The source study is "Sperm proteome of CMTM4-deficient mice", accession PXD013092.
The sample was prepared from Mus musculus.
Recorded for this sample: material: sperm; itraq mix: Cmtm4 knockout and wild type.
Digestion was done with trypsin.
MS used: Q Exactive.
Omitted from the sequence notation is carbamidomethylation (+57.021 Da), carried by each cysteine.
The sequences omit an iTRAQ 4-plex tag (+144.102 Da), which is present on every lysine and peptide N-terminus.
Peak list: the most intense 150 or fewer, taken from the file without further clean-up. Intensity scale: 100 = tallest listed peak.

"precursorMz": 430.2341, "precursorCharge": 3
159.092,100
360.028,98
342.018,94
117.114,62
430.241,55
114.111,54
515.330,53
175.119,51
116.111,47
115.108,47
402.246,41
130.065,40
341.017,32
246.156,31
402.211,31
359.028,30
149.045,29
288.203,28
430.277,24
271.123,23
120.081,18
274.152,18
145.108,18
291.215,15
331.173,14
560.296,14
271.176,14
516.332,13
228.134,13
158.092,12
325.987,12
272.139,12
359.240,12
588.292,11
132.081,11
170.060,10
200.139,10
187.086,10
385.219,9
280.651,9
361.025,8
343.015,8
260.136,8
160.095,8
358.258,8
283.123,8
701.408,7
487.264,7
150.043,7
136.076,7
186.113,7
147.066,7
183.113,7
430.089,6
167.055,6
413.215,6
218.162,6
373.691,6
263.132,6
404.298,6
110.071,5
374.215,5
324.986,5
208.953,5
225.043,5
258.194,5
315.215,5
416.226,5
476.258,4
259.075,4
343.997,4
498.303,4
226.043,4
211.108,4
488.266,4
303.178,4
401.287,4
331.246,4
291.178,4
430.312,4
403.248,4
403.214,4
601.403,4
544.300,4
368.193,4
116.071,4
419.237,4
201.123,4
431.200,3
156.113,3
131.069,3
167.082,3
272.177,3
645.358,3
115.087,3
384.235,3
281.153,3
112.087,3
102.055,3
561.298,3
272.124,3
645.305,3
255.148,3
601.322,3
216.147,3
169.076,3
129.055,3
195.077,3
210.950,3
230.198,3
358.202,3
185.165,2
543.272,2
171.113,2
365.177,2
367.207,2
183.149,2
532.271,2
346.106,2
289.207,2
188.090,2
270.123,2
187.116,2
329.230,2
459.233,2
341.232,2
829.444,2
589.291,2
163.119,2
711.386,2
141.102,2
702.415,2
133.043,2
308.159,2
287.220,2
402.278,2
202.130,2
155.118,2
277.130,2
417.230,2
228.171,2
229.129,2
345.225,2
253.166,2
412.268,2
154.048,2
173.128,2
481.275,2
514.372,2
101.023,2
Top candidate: EQWWLNLR
Confidence: high
Molecular formula: C58[13C]3H89N16[15N]O14 | Calculated monoisotopic mass: 1287.6846 Da | Matched intensity: 43% | Bonds covered: 7 of 7 | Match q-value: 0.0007 | Source protein: ATP-dependent 6-phosphofructokinase, liver type (Pfkl, P12382) | Protein's organism: Mus musculus | Stretches of unproven order: none
Fragment annotation: 175.12 = y1, 288.20 = y2, 402.25 = y3, 515.33 = y4, 701.41 = y5, 274.15 = b1, 402.21 = b2, 588.29 = b3, 158.09 = y1-NH3, 271.18 = y2-NH3, 384.24 = y3-H2O, 385.22 = y3-NH3, 498.30 = y4-NH3, 246.16 = a1, 374.22 = a2, 560.30 = a3, 102.06 = immonium E, 112.09 = immonium R-NH3, 159.09 = immonium W, 145.11 = tag ion, 114.11 = tag reporter, 115.11 = tag reporter, 116.11 = tag reporter, 117.11 = tag reporter, 160.10 = immonium W 13C, 272.18 = y2-NH3 13C, 289.21 = y2 13C, 403.21 = b2 13C, 403.25 = y3 13C, 516.33 = y4 13C, 561.30 = a3 13C, 589.29 = b3 13C, 702.42 = y5 13C